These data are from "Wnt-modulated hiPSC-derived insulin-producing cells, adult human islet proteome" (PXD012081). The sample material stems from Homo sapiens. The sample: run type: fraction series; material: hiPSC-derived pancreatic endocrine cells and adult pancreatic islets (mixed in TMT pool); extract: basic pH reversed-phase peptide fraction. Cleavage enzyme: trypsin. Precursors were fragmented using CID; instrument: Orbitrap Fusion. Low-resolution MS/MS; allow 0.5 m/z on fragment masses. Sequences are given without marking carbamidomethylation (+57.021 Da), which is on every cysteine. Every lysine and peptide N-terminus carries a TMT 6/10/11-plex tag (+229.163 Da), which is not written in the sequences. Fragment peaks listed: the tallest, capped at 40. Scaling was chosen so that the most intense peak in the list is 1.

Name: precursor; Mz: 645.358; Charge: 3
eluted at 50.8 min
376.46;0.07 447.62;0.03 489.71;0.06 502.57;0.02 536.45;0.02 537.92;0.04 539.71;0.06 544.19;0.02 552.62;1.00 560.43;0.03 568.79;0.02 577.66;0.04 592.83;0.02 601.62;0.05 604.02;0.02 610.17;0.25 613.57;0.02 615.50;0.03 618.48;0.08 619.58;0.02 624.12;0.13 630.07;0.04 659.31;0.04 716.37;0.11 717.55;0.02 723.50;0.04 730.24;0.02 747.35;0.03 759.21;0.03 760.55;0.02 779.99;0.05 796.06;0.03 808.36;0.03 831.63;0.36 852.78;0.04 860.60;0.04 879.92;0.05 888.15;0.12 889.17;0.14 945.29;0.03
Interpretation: NASVDDSRLEELK
Confidence in the match: near certain
PTMs: only the fixed ones; Chemical formula: C76[13C]8H142N20[15N]2O29; Theoretical neutral mass: 1933.0522 Da; Explained intensity: 66%; Bond coverage: 9 of 12; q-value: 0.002; Source protein: Ubiquitin-like modifier-activating enzyme 1 (UBA1, P22314); Position in protein: 818-830; Taxon: Homo sapiens; Measured neutral mass: 1933.052 Da; Peptide ends: one end was not made by the enzyme; Stretches of unproven order: V4-D5, S7-R8, L9-E10
Peak assignments: 376.46: y1 | 502.57: b3 | 537.92: b8++ | 552.62: y7++ | 610.17: y8++ | 618.48: y3 | 619.58: y3 isotope | 716.37: b5 | 717.55: b5 isotope | 723.50: b11++ | 760.55: y11++ | 779.99: b12++ | 796.06: y12++ | 831.63: b6 | 860.60: y5